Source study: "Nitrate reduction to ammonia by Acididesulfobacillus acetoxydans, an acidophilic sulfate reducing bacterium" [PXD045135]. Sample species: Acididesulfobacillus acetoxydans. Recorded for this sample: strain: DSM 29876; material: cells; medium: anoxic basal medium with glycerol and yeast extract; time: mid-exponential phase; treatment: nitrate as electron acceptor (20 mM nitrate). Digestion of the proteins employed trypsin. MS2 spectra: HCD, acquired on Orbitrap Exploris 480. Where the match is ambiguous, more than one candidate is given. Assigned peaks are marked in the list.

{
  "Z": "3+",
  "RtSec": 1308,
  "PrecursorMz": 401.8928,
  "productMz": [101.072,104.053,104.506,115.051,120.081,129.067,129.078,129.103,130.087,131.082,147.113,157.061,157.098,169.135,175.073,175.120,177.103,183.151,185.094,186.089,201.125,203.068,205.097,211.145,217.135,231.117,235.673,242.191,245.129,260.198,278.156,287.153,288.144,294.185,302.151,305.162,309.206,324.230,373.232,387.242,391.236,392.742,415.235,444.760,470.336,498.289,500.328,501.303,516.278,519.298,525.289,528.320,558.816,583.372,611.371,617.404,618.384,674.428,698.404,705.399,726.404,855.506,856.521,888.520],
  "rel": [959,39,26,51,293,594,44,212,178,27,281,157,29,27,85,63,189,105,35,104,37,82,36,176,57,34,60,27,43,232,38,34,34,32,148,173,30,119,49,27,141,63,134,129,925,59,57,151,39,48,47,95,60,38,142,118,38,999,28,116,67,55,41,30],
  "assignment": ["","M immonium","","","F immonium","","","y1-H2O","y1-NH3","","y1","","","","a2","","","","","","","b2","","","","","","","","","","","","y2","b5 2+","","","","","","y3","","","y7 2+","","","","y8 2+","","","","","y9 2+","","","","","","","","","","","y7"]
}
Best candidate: SDIMRPIPFK
How sure: 0.99
Modified residues: none
Formula: C55H90N14O14S
Monoisotopic mass: 1202.6482 Da
Mass error: +7.0 ppm
Explained intensity: 22%
Backbone bonds with an ion: 7 of 9
Source protein: Selenate reductase, YgfK subunit (DEACI_0297, A0A8S0Y4I8)
Protein positions: 2-11
Species: Acididesulfobacillus acetoxydans
Stretches of unproven order: M4-R5, P6-I7
Likely also present: GAGFPIIK, charge 2, m/z 401.75; its peaks: b2 129.067, b3 186.089, y2 260.198, y4 470.336, y5 617.404, y6 674.428